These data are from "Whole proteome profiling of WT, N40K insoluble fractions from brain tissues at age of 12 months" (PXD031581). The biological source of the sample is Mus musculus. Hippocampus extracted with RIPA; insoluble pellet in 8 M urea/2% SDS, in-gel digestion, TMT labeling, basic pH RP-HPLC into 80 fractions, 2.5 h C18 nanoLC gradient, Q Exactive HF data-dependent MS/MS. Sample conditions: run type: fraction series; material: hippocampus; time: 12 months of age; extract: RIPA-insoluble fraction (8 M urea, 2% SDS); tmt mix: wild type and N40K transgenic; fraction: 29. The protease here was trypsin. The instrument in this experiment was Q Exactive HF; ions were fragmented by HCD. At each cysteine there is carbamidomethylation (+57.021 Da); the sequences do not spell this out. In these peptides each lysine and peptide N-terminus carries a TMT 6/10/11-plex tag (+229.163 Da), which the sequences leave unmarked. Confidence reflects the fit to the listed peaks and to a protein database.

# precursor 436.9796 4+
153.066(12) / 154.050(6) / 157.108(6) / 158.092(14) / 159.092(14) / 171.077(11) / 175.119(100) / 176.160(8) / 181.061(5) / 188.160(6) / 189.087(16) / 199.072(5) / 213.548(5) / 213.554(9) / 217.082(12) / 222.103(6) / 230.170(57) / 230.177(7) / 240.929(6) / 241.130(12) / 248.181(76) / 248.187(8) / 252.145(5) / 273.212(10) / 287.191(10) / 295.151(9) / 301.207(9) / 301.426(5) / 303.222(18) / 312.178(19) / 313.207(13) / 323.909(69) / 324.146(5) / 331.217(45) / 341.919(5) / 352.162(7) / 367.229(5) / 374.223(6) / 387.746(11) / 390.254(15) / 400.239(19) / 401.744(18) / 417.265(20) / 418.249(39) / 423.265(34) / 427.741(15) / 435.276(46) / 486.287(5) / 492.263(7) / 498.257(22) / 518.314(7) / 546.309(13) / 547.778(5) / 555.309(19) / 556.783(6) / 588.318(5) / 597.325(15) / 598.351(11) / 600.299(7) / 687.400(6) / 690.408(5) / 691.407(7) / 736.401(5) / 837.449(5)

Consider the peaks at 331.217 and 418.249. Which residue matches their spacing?
It works out to 87.032, which fits serine (S) (residue mass 87.032).

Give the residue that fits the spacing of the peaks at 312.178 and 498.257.
The peaks are 186.079 apart, matching tryptophan (W) with residue mass 186.079.

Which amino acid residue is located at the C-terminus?
The residue is arginine (R).

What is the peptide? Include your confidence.
TSQSEETRVWHR
Est. probability: 99%
Runners-up: none found

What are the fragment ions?
175.119 (y(1) +R), 312.178 (y(2) +H), 498.257 (y(3) +W), 597.325 (y(4) +V), 427.741 (y(6) 2+ +TR), 492.263 (y(7) 2+ +E), 556.783 (y(8) 2+ +E), 600.299 (y(9) 2+ +S), 331.217 (b(1) +T), 418.249 (b(2) +S), 546.309 (b(3) +Q), 157.108 (y(1)-H2O), 158.092 (y(1)-NH3), 295.151 (y(2)-NH3), 736.401 (y(5)-NH3), 837.449 (y(6)-NH3), 547.778 (y(8)-H2O 2+), 400.239 (b(2)-H2O), 303.222 (a(1)), 390.254 (a(2)), 518.314 (a(3)), 159.092 (immonium W), 230.170 (whole tag)

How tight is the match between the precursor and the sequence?
Using the theoretical m/z of 436.9787, one obtains an error of +2.2 ppm.

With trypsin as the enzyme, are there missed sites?
The sequence shows 1: after R8.

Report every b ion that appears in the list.
b1, b2 and b3.